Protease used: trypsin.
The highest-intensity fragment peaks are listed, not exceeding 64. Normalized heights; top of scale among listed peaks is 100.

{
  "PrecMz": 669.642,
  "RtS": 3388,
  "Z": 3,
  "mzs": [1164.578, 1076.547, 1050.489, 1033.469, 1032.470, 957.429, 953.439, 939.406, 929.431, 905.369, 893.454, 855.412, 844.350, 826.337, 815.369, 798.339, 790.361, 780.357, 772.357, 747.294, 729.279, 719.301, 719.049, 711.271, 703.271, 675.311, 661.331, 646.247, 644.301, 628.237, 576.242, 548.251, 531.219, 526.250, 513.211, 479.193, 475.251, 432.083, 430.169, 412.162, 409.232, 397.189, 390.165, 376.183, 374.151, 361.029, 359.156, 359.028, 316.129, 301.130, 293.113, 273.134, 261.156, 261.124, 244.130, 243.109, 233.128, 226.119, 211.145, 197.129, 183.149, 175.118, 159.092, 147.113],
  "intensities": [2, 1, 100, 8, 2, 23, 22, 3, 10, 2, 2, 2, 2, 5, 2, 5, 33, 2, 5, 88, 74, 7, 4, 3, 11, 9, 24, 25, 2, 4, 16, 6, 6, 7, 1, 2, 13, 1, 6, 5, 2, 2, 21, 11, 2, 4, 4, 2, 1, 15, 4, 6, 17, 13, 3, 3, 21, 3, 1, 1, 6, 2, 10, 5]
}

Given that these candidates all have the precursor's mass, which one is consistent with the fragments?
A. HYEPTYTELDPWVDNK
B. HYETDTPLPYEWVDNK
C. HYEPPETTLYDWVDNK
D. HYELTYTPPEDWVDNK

B
Compare the matched b and y ions: 7 for A, 15 for B, 8 for C and 8 for D.

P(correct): 0.99
Annotated peaks: 147.11 y1, 159.09 immonium W, 183.15 internal PL-CO, 211.15 internal PL, 233.13 internal PY-CO, 244.13 y2-NH3, 261.12 internal PY, 261.16 y2, 273.13 a2, 293.11 internal YE, 301.13 b2, 316.13 internal EW, 359.16 y3-NH3, 374.15 b6++, 376.18 y3, 390.17 internal PYE, 412.16 b3-H2O, 430.17 b3, 475.25 y4, 479.19 internal YEW, 513.21 b4-H2O, 531.22 b4, 576.24 internal PYEW, 628.24 b5-H2O, 644.30 y5-NH3, 646.25 b5, 661.33 y5, 675.31 internal PYEWV, 719.30 a6, 729.28 b6-H2O, 747.29 b6, 772.36 y6-H2O, 826.34 b7-H2O, 844.35 b7, 929.43 a8, 953.44 y7, 957.43 b8, 1032.47 y8-H2O, 1033.47 y8-NH3, 1050.49 y8